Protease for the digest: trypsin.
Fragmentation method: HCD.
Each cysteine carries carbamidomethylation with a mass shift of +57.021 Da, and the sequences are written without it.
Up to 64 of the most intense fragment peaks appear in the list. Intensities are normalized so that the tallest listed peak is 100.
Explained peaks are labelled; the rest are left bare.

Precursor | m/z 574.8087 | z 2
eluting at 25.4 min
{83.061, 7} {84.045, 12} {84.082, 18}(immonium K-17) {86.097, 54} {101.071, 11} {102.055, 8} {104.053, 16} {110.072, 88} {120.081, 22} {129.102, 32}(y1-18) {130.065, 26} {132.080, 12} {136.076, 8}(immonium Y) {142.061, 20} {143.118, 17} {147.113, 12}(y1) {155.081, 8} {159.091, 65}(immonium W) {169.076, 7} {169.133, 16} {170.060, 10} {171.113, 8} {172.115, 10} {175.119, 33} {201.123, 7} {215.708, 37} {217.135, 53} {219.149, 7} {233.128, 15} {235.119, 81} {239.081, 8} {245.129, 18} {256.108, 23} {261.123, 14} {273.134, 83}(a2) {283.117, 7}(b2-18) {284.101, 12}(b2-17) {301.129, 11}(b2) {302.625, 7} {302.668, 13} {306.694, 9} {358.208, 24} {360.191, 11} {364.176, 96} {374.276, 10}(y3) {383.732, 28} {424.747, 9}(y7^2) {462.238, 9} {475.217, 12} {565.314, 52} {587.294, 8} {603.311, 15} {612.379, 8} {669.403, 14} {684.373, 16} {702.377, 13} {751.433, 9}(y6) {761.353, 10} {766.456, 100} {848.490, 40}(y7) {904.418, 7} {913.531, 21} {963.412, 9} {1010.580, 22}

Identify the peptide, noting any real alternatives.
NWPYVDKVK - 0.99
Likely co-fragmented peptide: HPFPGPGLAVR, 2+, precursor 574.32. Ions: y1 175.119, b2 235.119, y6 612.379, y7 669.403, y8 766.456, y10 1010.580